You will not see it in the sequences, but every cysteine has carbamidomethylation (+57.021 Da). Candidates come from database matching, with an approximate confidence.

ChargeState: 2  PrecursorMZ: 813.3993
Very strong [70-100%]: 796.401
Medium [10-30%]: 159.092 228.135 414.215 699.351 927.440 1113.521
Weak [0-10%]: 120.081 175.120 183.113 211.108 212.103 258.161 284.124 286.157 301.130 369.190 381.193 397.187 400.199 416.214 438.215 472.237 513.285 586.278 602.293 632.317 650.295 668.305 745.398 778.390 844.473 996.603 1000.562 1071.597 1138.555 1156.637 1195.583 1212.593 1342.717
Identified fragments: 416.214 -> y4, 602.293 -> y5 +W, 796.401 -> y7 +PP, 1113.521 -> y9 +WM, 1212.593 -> y10 +V, 228.135 -> b2 +IN, 414.215 -> b3 +W, 513.285 -> b4 +V, 778.390 -> y7-H2O, 211.108 -> b2-NH3, 397.187 -> b3-NH3, 258.161 -> int(WV-CO), 286.157 -> int(WV), 301.130 -> int(NW), 381.193 -> int(PPW), 400.199 -> int(NWV), 438.215 -> int(PPWG), 472.237 -> int(WVW), 586.278 -> int(NWVW), 650.295 -> int(PPWGPD), 159.092 -> Imm-W
Assignment: INWVWMPPWGPDK
ID confidence: confident
Also possible: n/a
Molecular formula: C80H108N18O17S
Monoisotopic mass: 1624.7861 Da
Mass error: -1.2 ppm
Share of listed intensity explained: 73%
Source protein: MIP18 family-like domain-containing protein (SRIMR7_31550, A0ABY3ZE37)
Position in protein: 83-95
Species: Streptomyces rimosus
Observed mass: 1624.784 Da
Residues whose order the peaks leave open: I1-N2, W5-M6, G10-K13

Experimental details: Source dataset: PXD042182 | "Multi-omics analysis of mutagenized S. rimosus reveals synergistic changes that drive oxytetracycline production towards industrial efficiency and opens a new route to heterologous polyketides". Organism: Streptomyces rimosus subsp. rimosus. Conditions of this sample: material: cells. The protein sample was treated with trypsin for digestion. Instrument of acquisition: Q Exactive HF. Fragment peaks have been charge-reduced to 1+ wherever their charge could be determined.